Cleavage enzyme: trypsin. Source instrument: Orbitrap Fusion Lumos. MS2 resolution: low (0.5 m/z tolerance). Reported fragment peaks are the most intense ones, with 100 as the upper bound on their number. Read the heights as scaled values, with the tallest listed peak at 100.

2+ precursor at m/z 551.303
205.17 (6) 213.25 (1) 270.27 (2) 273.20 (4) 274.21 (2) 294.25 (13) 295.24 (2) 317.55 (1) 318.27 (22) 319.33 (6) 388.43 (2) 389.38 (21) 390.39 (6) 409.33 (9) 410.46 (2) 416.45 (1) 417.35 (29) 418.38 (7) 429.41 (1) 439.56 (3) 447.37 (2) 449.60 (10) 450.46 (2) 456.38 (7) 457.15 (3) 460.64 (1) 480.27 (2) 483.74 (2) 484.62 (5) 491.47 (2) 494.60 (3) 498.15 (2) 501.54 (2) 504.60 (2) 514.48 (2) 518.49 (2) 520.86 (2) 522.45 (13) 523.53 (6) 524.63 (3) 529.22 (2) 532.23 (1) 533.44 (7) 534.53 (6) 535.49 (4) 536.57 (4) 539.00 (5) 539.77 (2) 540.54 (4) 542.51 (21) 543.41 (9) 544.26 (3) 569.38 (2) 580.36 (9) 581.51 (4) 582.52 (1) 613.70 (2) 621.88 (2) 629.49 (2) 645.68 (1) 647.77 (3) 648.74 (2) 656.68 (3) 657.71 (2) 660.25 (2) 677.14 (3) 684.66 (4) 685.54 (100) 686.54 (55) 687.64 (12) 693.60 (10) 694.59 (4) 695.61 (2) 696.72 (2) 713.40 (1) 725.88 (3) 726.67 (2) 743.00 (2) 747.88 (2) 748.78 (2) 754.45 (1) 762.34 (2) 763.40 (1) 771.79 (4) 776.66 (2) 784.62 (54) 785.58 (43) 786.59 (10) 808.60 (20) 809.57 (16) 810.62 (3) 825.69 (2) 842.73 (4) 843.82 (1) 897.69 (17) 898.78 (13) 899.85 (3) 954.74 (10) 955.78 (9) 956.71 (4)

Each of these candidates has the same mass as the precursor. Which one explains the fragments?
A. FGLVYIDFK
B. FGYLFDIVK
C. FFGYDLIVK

Answer: A
b and y ions matched: 15 for A, 6 for B and 5 for C.

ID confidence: almost certain, 99%
Identified fragments:
294.25 → y2
409.33 → y3
522.45 → y4
685.54 → y5
784.62 → y6
897.69 → y7
449.60 → y7(2+)
954.74 → y8
205.17 → b2
318.27 → b3
417.35 → b4
580.36 → b5
693.60 → b6
808.60 → b7
389.38 → a4
542.51 → precursor-H2O(2+)
410.46 → y3 iso1
418.38 → b4 iso1
523.53 → y4 iso1
581.51 → b5 iso1
686.54 → y5 iso1
694.59 → b6 iso1